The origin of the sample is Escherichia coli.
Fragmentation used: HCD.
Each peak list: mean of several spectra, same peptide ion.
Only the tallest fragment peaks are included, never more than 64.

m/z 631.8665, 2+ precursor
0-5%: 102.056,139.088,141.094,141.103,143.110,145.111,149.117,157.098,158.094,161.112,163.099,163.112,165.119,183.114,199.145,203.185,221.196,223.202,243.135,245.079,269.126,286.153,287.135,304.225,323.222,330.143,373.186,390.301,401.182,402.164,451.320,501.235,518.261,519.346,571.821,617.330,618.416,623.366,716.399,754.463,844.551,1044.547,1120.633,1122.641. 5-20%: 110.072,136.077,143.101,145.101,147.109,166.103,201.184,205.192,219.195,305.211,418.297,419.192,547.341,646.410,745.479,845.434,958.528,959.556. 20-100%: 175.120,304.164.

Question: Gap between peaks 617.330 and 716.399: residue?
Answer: Gap: 99.069 | Match: valine (V) | Residue mass: 99.068

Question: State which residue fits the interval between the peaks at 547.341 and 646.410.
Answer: The gap is 99.069, which matches valine (V), residue mass 99.068.

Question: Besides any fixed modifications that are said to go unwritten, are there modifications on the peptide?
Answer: Yes. To be listed: an iTRAQ 8-plex tag on the N-terminus and deamidation on N6.

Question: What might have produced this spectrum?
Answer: (itraq8)-LEVVVN(deam)ER [secure, 99%]

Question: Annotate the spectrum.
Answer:
175.12,y1
304.16,y2
419.19,y3
518.26,y4
617.33,y5
716.40,y6
845.43,y7
418.30,b1
547.34,b2
646.41,b3
745.48,b4
844.55,b5
158.09,y1-NH3
286.15,y2-H2O
287.14,y2-NH3
401.18,y3-H2O
402.16,y3-NH3
501.24,y4-NH3
390.30,a1
519.35,a2
618.42,a3
199.15,VV internal
245.08,N(deam)E internal
102.06,Imm-E
305.21,cleaved tag

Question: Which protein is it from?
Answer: DNA-binding protein H-NS (hns, P0ACF8), residues 33 to 40.